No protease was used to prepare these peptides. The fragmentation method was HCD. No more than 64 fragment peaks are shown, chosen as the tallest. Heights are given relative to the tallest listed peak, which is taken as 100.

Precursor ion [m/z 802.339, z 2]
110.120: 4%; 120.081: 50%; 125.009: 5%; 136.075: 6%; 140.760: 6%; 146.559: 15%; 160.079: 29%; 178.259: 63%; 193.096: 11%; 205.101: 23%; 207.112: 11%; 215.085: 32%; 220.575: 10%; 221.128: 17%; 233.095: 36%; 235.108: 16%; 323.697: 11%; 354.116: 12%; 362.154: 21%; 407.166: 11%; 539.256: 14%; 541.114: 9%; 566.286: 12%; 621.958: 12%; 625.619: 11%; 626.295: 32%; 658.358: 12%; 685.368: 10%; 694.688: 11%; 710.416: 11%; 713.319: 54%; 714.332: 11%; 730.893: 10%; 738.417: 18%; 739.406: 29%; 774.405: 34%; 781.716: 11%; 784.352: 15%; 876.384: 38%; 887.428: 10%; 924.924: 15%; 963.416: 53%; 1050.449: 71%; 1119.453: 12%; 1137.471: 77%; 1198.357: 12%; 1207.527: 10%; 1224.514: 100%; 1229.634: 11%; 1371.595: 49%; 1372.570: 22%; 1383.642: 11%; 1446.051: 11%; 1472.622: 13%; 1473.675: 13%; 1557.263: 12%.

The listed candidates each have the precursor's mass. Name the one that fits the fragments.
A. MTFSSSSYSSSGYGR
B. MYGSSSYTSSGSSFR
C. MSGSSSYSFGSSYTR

Answer A: MTFSSSSYSSSGYGR. Matched b and y fragment ions: 11 for A, 1 for B and 1 for C.

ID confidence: 0.99
Fragment matches:
539.26	y5
626.30	y6
713.32	y7
876.38	y8
963.42	y9
1050.45	y10
1137.47	y11
1224.51	y12
1371.60	y13
1472.62	y14
233.10	b2
215.09	b2-H2O
362.15	b3-H2O
205.10	a2
207.11	internal-FS-CO
235.11	internal-FS
120.08	immonium F
136.08	immonium Y